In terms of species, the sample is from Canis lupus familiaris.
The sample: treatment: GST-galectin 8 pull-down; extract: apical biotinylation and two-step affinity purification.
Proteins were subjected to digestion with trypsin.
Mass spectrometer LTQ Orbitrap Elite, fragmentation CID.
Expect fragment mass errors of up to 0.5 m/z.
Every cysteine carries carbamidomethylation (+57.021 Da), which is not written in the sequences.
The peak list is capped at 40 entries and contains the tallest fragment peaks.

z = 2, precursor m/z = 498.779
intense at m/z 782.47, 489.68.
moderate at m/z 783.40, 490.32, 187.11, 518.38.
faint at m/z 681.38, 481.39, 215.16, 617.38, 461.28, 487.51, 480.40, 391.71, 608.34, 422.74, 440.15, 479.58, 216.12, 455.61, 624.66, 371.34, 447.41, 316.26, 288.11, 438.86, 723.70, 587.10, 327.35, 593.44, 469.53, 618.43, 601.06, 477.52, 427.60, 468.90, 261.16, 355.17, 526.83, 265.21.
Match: TITYFPVR [0.98]
Chemical formula: C48H73N11O12; Cleavages seen: 4 of 7; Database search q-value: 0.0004; Neutral mass: 995.543 Da; Peptide ends: one end was not made by the enzyme; Stretches of unproven order: T1-I2, P6-R8
Ions assigned:
a(2): 187.11
b(2): 215.16
b(3): 316.26
y(3): 371.34
y(6)²⁺: 391.71
b(4)-H2O: 461.28
prec-H2O²⁺: 489.68
y(4): 518.38
b(5)-H2O: 608.34
y(5): 681.38
y(6): 782.47
y(6)+i: 783.40